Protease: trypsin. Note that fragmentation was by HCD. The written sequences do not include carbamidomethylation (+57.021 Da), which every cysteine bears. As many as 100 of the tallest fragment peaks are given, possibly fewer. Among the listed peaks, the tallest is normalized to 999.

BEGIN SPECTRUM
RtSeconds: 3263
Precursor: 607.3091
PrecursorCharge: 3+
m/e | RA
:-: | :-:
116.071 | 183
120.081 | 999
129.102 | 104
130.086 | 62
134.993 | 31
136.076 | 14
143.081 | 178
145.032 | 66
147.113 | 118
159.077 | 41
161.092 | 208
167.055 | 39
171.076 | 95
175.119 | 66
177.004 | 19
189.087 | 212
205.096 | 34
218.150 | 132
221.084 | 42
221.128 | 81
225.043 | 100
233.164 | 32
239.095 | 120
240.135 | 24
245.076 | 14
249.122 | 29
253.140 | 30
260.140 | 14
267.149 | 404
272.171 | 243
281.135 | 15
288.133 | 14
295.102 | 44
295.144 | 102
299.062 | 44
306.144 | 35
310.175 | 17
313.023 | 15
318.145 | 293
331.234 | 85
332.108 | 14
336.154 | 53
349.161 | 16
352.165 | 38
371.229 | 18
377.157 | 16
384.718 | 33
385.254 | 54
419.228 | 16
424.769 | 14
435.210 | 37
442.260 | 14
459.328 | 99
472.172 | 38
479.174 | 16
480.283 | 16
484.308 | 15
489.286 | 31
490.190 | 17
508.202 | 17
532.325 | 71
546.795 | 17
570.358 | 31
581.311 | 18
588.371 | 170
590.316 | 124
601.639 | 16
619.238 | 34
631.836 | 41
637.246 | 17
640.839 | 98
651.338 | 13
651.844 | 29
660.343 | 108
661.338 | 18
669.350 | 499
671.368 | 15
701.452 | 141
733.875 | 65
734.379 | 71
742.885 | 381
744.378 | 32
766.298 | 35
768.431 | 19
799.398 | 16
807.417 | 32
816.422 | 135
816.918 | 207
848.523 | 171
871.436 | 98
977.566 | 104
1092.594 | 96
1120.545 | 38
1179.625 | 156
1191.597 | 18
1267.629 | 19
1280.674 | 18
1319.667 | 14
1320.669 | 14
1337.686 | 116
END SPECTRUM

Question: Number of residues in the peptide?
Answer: Number of residues: 15.

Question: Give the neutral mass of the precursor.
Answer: The value is 1818.905 Da, the product of (m/z − 1.00728) and 3.

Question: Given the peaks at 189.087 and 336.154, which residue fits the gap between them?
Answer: Difference 147.067, in line with phenylalanine (F) (residue mass 147.068).

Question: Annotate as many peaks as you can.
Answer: 175.119 is y1 +R, 459.328 is y3 +KR, 588.371 is y4 +E, 701.452 is y5 +I, 848.523 is y6 +F, 424.769 is y6++, 977.566 is y7 +E, 489.286 is y7++, 1092.594 is y8 +D, 546.795 is y8++, 1179.625 is y9 +S, 590.316 is y9++, 1280.674 is y10 +T, 640.839 is y10++, 1337.686 is y11 +G, 669.350 is y11++, 742.885 is y12++ +F, 816.422 is y13++ +F, 189.087 is b2 +ST, 336.154 is b3 +F, 570.358 is y4-H2O, 480.283 is y7-H2O++, 581.311 is y9-H2O++, 631.836 is y10-H2O++, 1319.667 is y11-H2O, 1320.669 is y11-NH3, 660.343 is y11-H2O++, 733.875 is y12-H2O++, 734.379 is y12-NH3++, 807.417 is y13-H2O++, 171.076 is b2-H2O, 318.145 is b3-H2O, 161.092 is a2, 601.639 is prec-NH3+++, 159.077 is GT internal, 120.081 is Imm-F, 816.918 is y13++ iso1

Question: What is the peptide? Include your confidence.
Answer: {"STFFGTSDEFIEKRR": "probable, 90%"}

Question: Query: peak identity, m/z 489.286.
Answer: The signal at m/z 489.286 corresponds to y7++, namely the last 7 residues (EFIEKRR), charge 2+.

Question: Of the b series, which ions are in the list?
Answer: b2 and b3.